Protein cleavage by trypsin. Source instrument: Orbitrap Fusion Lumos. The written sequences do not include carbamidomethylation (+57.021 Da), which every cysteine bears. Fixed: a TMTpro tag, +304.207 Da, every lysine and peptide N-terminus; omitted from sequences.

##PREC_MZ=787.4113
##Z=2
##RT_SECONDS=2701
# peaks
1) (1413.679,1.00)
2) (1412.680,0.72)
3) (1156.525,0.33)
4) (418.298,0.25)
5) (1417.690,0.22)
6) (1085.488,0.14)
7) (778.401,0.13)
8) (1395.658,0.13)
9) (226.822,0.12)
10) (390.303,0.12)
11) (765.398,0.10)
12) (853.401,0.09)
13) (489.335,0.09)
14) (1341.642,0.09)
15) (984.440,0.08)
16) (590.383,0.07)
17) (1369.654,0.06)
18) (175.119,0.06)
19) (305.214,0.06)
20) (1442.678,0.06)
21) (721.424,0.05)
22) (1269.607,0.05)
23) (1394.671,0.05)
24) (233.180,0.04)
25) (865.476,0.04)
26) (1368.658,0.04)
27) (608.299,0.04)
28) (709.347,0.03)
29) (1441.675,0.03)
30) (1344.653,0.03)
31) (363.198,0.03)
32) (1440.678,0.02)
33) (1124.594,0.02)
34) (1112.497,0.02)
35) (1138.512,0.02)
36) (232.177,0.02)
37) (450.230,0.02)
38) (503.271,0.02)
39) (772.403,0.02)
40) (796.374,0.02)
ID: IATMGSTGTSSTR
Certainty: 99%
Mods: only the fixed ones | Elemental formula: C57[13C]7H113N17[15N]2O24S | Calculated mass: 1572.8102 Da | Error: -1.4 ppm | Bonds covered: 10 of 12 | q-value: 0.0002
Fragment ions: 175.119 is y1 +R, 363.198 is y3 +ST, 450.230 is y4 +S, 608.299 is y6 +GT, 709.347 is y7 +T, 796.374 is y8 +S, 853.401 is y9 +G, 984.440 is y10 +M, 1085.488 is y11 +T, 1156.525 is y12 +A, 418.298 is b1 +I, 489.335 is b2 +A, 590.383 is b3 +T, 721.424 is b4 +M, 865.476 is b6 +GS, 1124.594 is b9 +TGT, 1138.512 is y12-H2O, 390.303 is a1, 778.401 is precursor-H2O++, 305.214 is cleaved tag